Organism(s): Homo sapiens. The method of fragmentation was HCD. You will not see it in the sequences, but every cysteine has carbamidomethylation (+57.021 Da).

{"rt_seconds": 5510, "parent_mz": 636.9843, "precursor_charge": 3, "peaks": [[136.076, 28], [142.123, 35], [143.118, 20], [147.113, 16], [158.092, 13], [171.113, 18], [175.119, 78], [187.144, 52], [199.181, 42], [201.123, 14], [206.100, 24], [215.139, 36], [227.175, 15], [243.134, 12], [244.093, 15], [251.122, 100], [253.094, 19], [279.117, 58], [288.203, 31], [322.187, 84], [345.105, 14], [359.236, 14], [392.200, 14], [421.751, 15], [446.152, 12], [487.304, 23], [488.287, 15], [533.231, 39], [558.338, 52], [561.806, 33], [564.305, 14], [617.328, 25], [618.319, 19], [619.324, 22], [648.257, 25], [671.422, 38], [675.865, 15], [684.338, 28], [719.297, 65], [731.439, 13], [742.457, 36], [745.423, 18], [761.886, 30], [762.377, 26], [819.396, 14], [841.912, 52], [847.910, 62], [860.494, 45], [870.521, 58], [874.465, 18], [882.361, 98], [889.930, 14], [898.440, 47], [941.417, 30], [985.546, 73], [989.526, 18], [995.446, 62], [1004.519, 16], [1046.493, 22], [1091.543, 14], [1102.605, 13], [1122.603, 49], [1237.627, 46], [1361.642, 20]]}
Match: ITGDGDIDHDQALAQAIR
Assignment confidence: firm, 99%
Calculated mass: 1907.9337 Da
Mass error: -1.4 ppm
Explained intensity: 42%
Bond coverage: 16 of 17
Protein's organism: Homo sapiens
Neutral mass: 1907.931 Da
Ion assignments:
- 158.092: y1-NH3
- 175.119: y1
- 187.144: a2
- 215.139: b2
- 244.093: int(DQ)
- 253.094: int(DH)
- 288.203: y2
- 345.105: int(GDGD)
- 359.236: y3
- 487.304: y4
- 558.338: y5
- 561.806: y10²⁺
- 619.324: y11²⁺
- 671.422: y6
- 675.865: y12²⁺
- 742.457: y7
- 761.886: y14²⁺
- 819.396: y15²⁺
- 847.910: y16²⁺
- 870.521: y8
- 889.930: y17-NH3²⁺
- 898.440: y17²⁺
- 985.546: y9
- 1122.603: y10
- 1237.627: y11